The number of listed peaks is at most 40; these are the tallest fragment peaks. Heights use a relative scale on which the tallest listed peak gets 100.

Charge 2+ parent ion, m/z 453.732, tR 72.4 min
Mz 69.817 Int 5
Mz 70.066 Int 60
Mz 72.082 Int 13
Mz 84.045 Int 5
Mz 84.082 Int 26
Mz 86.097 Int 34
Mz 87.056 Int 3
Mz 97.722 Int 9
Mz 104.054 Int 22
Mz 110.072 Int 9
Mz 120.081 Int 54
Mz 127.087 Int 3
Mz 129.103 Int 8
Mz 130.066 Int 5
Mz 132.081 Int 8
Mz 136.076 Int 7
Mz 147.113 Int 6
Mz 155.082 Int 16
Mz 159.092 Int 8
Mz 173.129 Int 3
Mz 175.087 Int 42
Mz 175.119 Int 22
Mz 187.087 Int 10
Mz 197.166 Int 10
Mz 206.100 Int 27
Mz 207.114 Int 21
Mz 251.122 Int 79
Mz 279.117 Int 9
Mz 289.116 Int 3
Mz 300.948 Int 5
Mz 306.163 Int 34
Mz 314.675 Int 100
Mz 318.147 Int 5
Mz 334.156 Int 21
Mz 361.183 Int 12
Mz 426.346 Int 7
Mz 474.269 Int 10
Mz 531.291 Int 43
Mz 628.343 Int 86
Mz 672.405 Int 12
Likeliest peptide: MFPGIADR, high
Calculated mass: 905.4429 Da
Explained intensity: 68%
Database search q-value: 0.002
Measured neutral mass: 905.449 Da
What each peak is:
Mz 69.817 Int 5 [?]
Mz 70.066 Int 60 [imm P]
Mz 72.082 Int 13 [?]
Mz 84.045 Int 5 [?]
Mz 84.082 Int 26 [?]
Mz 86.097 Int 34 [imm L/I]
Mz 87.056 Int 3 [?]
Mz 97.722 Int 9 [?]
Mz 104.054 Int 22 [imm M]
Mz 110.072 Int 9 [?]
Mz 120.081 Int 54 [imm F]
Mz 127.087 Int 3 [int PG-CO]
Mz 129.103 Int 8 [?]
Mz 130.066 Int 5 [?]
Mz 132.081 Int 8 [?]
Mz 136.076 Int 7 [?]
Mz 147.113 Int 6 [?]
Mz 155.082 Int 16 [int PG]
Mz 159.092 Int 8 [?]
Mz 173.129 Int 3 [?]
Mz 175.087 Int 42 [?]
Mz 175.119 Int 22 [y1]
Mz 187.087 Int 10 [?]
Mz 197.166 Int 10 [?]
Mz 206.100 Int 27 [?]
Mz 207.114 Int 21 [?]
Mz 251.122 Int 79 [a2]
Mz 279.117 Int 9 [b2]
Mz 289.116 Int 3 [?]
Mz 300.948 Int 5 [?]
Mz 306.163 Int 34 [y6-NH3²⁺]
Mz 314.675 Int 100 [y6²⁺]
Mz 318.147 Int 5 [?]
Mz 334.156 Int 21 [?]
Mz 361.183 Int 12 [y3]
Mz 426.346 Int 7 [?]
Mz 474.269 Int 10 [y4]
Mz 531.291 Int 43 [y5]
Mz 628.343 Int 86 [y6]
Mz 672.405 Int 12 [?]

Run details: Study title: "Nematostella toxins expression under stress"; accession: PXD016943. Species of origin: Nematostella vectensis. Conditions of this sample: material: whole polyps (3 females pooled); strain: North Carolina population; treatment: control (20 °C, normal conditions). Proteins were subjected to digestion with trypsin. Note that the data were acquired on Q Exactive with HCD fragmentation.